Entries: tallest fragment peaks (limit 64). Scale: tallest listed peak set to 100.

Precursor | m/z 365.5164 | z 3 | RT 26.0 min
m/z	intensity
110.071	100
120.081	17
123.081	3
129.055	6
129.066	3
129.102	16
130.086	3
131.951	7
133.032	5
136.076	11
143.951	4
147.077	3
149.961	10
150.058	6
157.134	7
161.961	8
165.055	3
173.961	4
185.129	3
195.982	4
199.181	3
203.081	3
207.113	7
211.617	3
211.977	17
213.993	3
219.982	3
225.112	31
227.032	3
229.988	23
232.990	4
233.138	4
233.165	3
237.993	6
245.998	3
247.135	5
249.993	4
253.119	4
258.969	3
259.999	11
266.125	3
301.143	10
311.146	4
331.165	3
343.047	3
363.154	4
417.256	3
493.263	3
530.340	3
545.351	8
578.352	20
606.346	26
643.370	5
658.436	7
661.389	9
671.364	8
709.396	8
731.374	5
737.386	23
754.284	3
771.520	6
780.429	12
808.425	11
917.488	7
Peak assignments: 150.058 is y1 | 225.112 is y6+++ | 266.125 is b2 | 211.617 is b3++ | 493.263 is b4 | 247.135 is b4++ | 606.346 is b5 | 737.386 is b6 | 808.425 is b7 | 578.352 is a5 | 709.396 is a6 | 780.429 is a7 | 110.071 is immonium H
Best match: HQRAIMAHM
Posterior probability: 99%
Competing matches: nothing close
Calculated mass: 1093.5273 Da; Precursor error: +0.0 ppm; Explained intensity: 45%; Cleavages seen: 7 of 8; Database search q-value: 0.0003; Protein: Flotillin-1 (FLOT1, O75955); Protein positions: 107-115; Taxon: Homo sapiens; Residues whose order the peaks leave open: H1-Q2

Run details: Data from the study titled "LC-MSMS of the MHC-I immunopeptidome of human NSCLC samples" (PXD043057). The sample is from Homo sapiens. Experimental condition: material: lung tumor tissue; clinical group: non-small cell lung carcinoma; extract: MHC class I immunoprecipitation (W6/32), eluted peptides. Protease treatment was omitted before the peptides were measured. The peptides were measured on orbitrap.